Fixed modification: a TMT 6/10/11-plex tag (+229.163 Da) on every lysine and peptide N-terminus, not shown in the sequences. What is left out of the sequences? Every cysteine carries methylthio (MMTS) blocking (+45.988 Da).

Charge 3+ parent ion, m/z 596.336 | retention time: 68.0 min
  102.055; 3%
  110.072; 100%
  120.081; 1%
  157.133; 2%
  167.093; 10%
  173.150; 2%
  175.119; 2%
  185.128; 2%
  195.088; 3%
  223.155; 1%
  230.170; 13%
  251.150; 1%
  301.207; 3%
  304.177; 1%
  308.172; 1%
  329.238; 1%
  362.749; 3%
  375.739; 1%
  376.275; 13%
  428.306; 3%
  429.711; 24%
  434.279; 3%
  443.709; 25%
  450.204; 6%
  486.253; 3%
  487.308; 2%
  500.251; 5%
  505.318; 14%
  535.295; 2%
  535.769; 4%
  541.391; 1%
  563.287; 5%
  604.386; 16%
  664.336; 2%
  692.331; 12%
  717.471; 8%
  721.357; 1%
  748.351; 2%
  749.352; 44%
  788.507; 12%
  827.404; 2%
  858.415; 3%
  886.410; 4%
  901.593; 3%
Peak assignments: 102.06 imm. E | 110.07 imm. H | 157.13 internal LA-28 | 167.09 internal GH-28 | 185.13 internal LA | 195.09 internal GH | 223.16 internal HL-28 | 230.17 intact tag | 251.15 internal HL | 301.21 b1 | 308.17 internal GHL | 376.28 y1 | 443.71 b6(2+) | 450.20 b2 | 487.31 y2-18 | 500.25 b7(2+) | 505.32 y2 | 535.30 a3 | 535.77 b8(2+) | 563.29 b3 | 604.39 y3 | 664.34 a4 | 692.33 b4 | 717.47 y4 | 721.36 a5 | 749.35 b5 | 788.51 y5 | 858.42 a6 | 886.41 b6 | 901.59 y6
Peptide: ACLEGHLAIVEK
Chance of being right: 0.99
Mods: only the fixed ones; Molecular formula: C73[13C]8H137N17[15N]2O21S2; Theoretical neutral mass: 1785.9887 Da; Share of listed intensity explained: 87%; Backbone bonds with an ion: 11 of 11; Observed mass: 1785.986 Da; Residues whose order the peaks leave open: none

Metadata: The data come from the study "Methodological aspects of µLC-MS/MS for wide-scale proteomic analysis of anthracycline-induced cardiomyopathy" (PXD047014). The sample was taken from Oryctolagus cuniculus. The sample: strain: New Zealand White; material: left ventricular myocardium; tmt channels: daunorubicin-treated and saline control, 3 animals each. Digestion enzyme: trypsin. For these measurements the instrument was Q Exactive and fragmentation was done by HCD.